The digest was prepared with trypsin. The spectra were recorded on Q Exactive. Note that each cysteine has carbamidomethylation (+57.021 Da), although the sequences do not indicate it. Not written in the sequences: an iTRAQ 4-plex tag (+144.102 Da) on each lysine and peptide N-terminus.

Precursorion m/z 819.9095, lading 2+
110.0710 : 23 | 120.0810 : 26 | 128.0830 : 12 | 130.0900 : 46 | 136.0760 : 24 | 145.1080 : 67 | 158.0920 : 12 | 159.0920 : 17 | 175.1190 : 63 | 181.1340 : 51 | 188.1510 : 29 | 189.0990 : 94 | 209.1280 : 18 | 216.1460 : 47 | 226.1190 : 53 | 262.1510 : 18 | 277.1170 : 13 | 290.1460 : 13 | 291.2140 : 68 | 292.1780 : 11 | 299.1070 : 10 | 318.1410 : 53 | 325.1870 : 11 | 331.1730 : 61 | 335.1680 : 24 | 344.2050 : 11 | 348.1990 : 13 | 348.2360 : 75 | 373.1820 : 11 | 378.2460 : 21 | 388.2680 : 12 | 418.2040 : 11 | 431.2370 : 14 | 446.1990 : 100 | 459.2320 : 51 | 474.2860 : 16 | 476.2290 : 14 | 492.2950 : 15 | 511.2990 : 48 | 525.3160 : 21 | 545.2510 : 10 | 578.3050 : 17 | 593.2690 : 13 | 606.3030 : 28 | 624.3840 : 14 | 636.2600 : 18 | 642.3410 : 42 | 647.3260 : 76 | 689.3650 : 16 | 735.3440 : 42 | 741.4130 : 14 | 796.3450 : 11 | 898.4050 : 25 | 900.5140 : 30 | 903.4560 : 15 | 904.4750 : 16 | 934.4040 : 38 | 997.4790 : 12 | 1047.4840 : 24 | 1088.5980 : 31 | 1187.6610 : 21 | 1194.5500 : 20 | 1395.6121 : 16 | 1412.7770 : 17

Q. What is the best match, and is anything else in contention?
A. {"ADQFEYVMYGK": 0.99}

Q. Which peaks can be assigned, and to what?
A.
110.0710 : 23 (unassigned) | 120.0810 : 26 (immonium F) | 128.0830 : 12 (unassigned) | 130.0900 : 46 (unassigned) | 136.0760 : 24 (immonium Y) | 145.1080 : 67 (whole tag) | 158.0920 : 12 (unassigned) | 159.0920 : 17 (unassigned) | 175.1190 : 63 (unassigned) | 181.1340 : 51 (unassigned) | 188.1510 : 29 (a1) | 189.0990 : 94 (unassigned) | 209.1280 : 18 (unassigned) | 216.1460 : 47 (b1) | 226.1190 : 53 (unassigned) | 262.1510 : 18 (unassigned) | 277.1170 : 13 (unassigned) | 290.1460 : 13 (unassigned) | 291.2140 : 68 (y1) | 292.1780 : 11 (unassigned) | 299.1070 : 10 (unassigned) | 318.1410 : 53 (unassigned) | 325.1870 : 11 (unassigned) | 331.1730 : 61 (b2) | 335.1680 : 24 (unassigned) | 344.2050 : 11 (unassigned) | 348.1990 : 13 (unassigned) | 348.2360 : 75 (y2) | 373.1820 : 11 (unassigned) | 378.2460 : 21 (unassigned) | 388.2680 : 12 (unassigned) | 418.2040 : 11 (unassigned) | 431.2370 : 14 (a3) | 446.1990 : 100 (unassigned) | 459.2320 : 51 (b3) | 474.2860 : 16 (unassigned) | 476.2290 : 14 (unassigned) | 492.2950 : 15 (unassigned) | 511.2990 : 48 (y3) | 525.3160 : 21 (unassigned) | 545.2510 : 10 (unassigned) | 578.3050 : 17 (a4) | 593.2690 : 13 (unassigned) | 606.3030 : 28 (b4) | 624.3840 : 14 (unassigned) | 636.2600 : 18 (unassigned) | 642.3410 : 42 (y4) | 647.3260 : 76 (unassigned) | 689.3650 : 16 (unassigned) | 735.3440 : 42 (b5) | 741.4130 : 14 (y5) | 796.3450 : 11 (unassigned) | 898.4050 : 25 (b6) | 900.5140 : 30 (unassigned) | 903.4560 : 15 (unassigned) | 904.4750 : 16 (y6) | 934.4040 : 38 (unassigned) | 997.4790 : 12 (b7) | 1047.4840 : 24 (unassigned) | 1088.5980 : 31 (unassigned) | 1187.6610 : 21 (unassigned) | 1194.5500 : 20 (unassigned) | 1395.6121 : 16 (unassigned) | 1412.7770 : 17 (unassigned)

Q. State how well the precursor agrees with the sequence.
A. That is an error of +2.5 ppm, since the calculated m/z is 819.9074.

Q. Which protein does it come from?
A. DNA-directed RNA polymerases I, II, and III subunit RPABC3 (Polr2h, Q923G2), residues 85 to 95.